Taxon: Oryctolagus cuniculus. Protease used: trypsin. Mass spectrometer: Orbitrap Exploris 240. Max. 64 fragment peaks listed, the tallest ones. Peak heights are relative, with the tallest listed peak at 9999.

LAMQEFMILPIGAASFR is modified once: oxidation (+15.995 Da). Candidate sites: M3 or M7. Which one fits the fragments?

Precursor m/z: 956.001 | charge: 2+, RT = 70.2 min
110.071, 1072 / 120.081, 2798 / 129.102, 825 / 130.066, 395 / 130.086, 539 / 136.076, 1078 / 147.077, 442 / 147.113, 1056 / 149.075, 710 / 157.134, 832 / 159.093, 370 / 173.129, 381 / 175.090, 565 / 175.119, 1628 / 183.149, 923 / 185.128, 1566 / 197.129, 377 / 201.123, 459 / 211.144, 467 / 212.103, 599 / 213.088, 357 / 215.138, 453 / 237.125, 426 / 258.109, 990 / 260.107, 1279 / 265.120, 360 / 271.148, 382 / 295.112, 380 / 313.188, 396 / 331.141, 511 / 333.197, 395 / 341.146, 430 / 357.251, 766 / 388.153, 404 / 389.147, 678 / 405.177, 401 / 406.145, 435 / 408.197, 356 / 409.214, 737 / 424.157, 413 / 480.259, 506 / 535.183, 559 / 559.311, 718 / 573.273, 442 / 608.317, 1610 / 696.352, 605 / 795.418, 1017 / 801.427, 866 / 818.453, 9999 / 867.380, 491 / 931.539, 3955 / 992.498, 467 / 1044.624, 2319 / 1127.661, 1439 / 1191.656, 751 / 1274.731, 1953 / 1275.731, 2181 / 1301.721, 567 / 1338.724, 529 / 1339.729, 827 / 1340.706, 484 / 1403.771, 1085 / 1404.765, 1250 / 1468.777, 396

The modification is assigned to M7: LAMQEFM(ox)ILPIGAASFR. A fit to b5 at 573.273, y11 at 1191.656 and y12 at 1338.724 is obtained with M7 and not with M3.

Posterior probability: 0.99
Explained peaks:
120.081 → imm. F
157.134 → a2
175.119 → y1
183.149 → internal-LP-CO
185.128 → b2
211.144 → internal-LP
258.109 → internal-QE
260.107 → internal-MQ
295.112 → internal-FM(ox)
313.188 → internal-IGAA
331.141 → internal-AMQ
389.147 → internal-MQE
405.177 → internal-QEF
406.145 → internal-EFM(ox)-H2O
408.197 → internal-FM(ox)I
409.214 → y3
424.157 → internal-EFM(ox)
480.259 → y4
573.273 → b5
608.317 → y6
801.427 → y8-NH3
818.453 → y8
867.380 → b7
931.539 → y9
1044.624 → y10
1127.661 → y11-CH4SO
1191.656 → y11
1274.731 → y12-CH4SO
1275.731 → y12-CH4SO isotope
1338.724 → y12
1339.729 → y12 isotope
1403.771 → y13-CH4SO
1404.765 → y13-CH4SO isotope
Apparently also in the isolation window: ISNLMHVPPSLFTEPNEISQYLPIK/3 at m/z 956.51, with y1 147.113, b2 201.123, y3 357.251, b6 696.352, b7 795.418, y11 1301.721